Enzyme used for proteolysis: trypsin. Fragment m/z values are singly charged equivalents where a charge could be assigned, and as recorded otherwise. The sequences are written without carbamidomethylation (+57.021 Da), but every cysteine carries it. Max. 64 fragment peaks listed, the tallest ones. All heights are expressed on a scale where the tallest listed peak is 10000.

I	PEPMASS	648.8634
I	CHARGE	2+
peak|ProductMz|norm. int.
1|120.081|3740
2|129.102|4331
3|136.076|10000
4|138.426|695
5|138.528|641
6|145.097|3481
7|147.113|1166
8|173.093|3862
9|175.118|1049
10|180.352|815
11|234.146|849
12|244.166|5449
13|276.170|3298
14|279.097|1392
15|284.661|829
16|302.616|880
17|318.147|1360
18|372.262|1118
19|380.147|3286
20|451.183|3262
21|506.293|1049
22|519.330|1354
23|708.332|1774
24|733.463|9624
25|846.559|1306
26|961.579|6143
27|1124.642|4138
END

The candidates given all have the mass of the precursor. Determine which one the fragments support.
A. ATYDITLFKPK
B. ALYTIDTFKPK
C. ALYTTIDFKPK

A
Matched b and y ions stand at 10 for A, 4 for B and 4 for C.

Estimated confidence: very high, 99%
Fragment ions: 120.081 Imm-F; 129.102 y1-H2O; 136.076 Imm-Y; 145.097 a2; 147.113 y1; 173.093 b2; 244.166 y2; 276.170 internal FK; 279.097 internal YD; 318.147 b3-H2O; 372.262 y3; 380.147 internal TYD; 451.183 b4; 519.330 y4; 733.463 y6; 846.559 y7; 961.579 y8; 1124.642 y9